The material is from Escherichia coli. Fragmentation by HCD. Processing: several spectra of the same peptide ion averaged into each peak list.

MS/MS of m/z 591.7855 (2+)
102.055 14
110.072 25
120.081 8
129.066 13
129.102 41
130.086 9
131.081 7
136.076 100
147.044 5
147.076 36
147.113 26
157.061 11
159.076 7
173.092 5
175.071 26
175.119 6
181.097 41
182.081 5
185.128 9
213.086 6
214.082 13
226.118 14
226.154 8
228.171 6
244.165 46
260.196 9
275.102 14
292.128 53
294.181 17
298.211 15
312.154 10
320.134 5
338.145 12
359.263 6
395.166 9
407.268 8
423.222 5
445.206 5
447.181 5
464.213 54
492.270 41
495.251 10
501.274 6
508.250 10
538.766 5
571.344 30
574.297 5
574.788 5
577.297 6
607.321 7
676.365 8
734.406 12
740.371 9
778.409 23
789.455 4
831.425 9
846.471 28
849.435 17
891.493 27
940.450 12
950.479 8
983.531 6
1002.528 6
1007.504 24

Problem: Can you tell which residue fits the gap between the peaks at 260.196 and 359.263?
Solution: The gap is 99.067, which matches valine (V), residue mass 99.068.

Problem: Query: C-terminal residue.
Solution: Residue: lysine (K).

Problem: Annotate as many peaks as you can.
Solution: y1 +K at 147.113, y2 +L at 260.196, y3 +V at 359.263, y5 +PD at 571.344, b2 +SS at 175.071, y1-H2O at 129.102, y1-NH3 at 130.086, b2-H2O at 157.061, b3-H2O at 214.082, a2 at 147.076, int. PDV at 312.154, imm Y at 136.076

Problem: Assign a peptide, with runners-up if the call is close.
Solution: SSGTSY(+28.99)PDVLK, probability 99%

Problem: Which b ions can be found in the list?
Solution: b2.

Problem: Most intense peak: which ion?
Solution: The ion observed at m/z 136.076 is imm Y. It represents the immonium ion of tyrosine.

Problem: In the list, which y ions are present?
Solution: y1, y2, y3 and y5.

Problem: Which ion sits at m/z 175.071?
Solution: m/z 175.071: b2, the first 2 residues (SS), charge 1+.